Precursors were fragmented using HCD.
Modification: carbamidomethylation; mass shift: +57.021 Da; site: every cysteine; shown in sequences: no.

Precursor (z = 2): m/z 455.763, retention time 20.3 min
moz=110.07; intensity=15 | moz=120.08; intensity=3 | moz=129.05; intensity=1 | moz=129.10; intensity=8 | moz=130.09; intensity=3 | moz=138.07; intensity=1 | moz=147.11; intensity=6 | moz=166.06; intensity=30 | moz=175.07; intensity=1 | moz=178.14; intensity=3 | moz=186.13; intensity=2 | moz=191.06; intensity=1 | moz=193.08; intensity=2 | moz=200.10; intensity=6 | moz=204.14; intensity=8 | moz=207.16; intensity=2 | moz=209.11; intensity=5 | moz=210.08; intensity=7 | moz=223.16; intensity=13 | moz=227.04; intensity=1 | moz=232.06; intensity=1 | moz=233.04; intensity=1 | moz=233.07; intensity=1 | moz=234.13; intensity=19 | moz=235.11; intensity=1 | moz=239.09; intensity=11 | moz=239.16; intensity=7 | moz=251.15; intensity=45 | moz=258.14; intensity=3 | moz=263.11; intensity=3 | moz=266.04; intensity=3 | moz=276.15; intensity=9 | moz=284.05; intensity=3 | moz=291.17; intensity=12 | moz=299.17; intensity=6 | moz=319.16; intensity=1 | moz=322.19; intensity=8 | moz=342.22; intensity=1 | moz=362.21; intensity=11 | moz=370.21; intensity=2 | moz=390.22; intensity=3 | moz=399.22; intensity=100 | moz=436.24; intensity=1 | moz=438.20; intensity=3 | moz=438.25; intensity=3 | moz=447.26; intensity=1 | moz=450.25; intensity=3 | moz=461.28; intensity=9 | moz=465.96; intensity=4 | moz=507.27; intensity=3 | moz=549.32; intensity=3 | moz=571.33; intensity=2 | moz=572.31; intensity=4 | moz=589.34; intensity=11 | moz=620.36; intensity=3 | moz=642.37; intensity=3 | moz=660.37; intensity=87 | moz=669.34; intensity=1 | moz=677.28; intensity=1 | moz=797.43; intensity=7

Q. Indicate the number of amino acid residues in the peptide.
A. Number of residues: 9.

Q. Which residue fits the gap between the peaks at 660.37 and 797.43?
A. The match is histidine (H): gap 137.06, residue mass 137.06.

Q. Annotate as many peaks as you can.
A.
| m/z | ion |
|---|---|
| 147.11 | y1 +K |
| 204.14 | y2 +G |
| 291.17 | y3 +S |
| 362.21 | y4 +A |
| 461.28 | y5 +V |
| 589.34 | y6 +Q |
| 660.37 | y7 +A |
| 797.43 | y8 +H |
| 399.22 | y8^2 |
| 251.15 | b2 +IH |
| 322.19 | b3 +A |
| 450.25 | b4 +Q |
| 549.32 | b5 +V |
| 620.36 | b6 +A |
| 129.10 | y1-H2O |
| 130.09 | y1-NH3 |
| 186.13 | y2-H2O |
| 571.33 | y6-H2O |
| 572.31 | y6-NH3 |
| 642.37 | y7-H2O |
| 390.22 | y8-H2O^2 |
| 223.16 | a2 |
| 200.10 | AQ internal |
| 209.11 | HA internal |
| 299.17 | AQV internal |
| 370.21 | AQVA internal |
| 436.24 | HAQV internal |
| 110.07 | H immonium |

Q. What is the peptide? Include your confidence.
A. IHAQVASGK
Match confidence: very high, 99%